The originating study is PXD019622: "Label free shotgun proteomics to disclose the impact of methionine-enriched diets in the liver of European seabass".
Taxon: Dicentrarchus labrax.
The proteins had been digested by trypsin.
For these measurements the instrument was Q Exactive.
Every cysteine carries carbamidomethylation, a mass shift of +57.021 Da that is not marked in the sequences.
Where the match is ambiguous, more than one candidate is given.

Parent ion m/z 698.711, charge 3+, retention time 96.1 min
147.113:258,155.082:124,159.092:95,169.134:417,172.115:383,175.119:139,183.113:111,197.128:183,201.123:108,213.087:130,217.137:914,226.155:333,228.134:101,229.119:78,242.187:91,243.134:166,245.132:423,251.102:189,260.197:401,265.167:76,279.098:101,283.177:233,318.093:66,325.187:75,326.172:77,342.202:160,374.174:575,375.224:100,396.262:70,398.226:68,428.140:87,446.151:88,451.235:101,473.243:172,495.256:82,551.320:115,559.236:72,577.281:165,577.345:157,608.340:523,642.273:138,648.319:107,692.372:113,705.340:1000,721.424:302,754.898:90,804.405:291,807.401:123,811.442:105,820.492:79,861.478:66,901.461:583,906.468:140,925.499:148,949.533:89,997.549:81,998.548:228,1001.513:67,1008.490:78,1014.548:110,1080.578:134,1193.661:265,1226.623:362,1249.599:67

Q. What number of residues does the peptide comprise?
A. 20 residues long.

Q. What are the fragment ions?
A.
147.11  y1
155.08  int. GP
169.13  int. PV-28
197.13  int. PV
201.12  int. EV-28
213.09  int. PD
217.14  a2
226.16  int. PK
228.13  int. VGA
229.12  int. EV
242.19  y2-18
243.13  int. LE
245.13  b2
260.20  y2
283.18  int. GPK
318.09  int. SDD
325.19  int. PVGA
326.17  int. PDL
342.20  int. LEV
374.17  b3
375.22  y3
396.26  int. LGPK
451.24  y9^2
473.24  b4
551.32  int. PKPDL
577.28  y5
648.32  y6
705.34  y7
754.90  y15^2
804.41  y8
811.44  y16^2
901.46  y9
925.50  y18^2
1014.55  y10
1080.58  b10
1193.66  b11
1226.62  y12

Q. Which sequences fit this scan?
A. MLEVLGPKPDLPVGASDDIK
How sure: confident